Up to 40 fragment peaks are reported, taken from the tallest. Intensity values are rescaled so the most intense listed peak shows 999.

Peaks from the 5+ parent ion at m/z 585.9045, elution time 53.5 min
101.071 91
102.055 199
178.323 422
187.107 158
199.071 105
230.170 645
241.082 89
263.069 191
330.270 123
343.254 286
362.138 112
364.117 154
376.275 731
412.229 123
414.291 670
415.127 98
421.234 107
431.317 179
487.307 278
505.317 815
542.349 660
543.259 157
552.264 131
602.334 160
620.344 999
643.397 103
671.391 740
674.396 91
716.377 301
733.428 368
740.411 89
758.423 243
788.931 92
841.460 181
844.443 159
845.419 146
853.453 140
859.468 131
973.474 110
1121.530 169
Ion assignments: 101.07 is Imm-Q | 102.06 is Imm-E | 230.17 is intact tag | 263.07 is internal M[+15.9949]D | 343.25 is b1 | 362.14 is internal M[+15.9949]DV | 364.12 is internal TM[+15.9949]D | 376.28 is y1 | 414.29 is b2 | 487.31 is y2-H2O | 505.32 is y2 | 542.35 is b3 | 602.33 is y3-H2O | 620.34 is y3 | 643.40 is a4 | 671.39 is b4 | 674.40 is y7 2+ | 716.38 is internal ENDK[+229.1629] | 733.43 is y4 | 740.41 is b5-H2O | 758.42 is b5 | 788.93 is y9 2+ | 841.46 is b6-H2O | 844.44 is y10-H2O 2+ | 853.45 is y10 2+ | 859.47 is b6 | 1121.53 is b8
Putative IDs:
1. [+229.1629]-LAQESTM[+15.9949]DVENDK[+229.1629]QQ[+0.9840]LDEK[+229.1629] - 45%
2. [+229.1629]-LAQESTM[+15.9949]DVENDK[+229.1629]Q[+0.9840]QLDEK[+229.1629] - 45%
3. [+229.1629]-LAQESTM[+15.9949]DVEN[+0.9840]DK[+229.1629]QQLDEK[+229.1629] - 5%
Same sequence; the site is what is uncertain.
From protein: Myosin-1 (Myh1, Q5SX40) | Protein's organism: Mus musculus | Precursor neutral mass: 2924.486 Da

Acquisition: Sampled organism(s): Mus musculus. The protease here was trypsin. Data acquired on Orbitrap Fusion Lumos.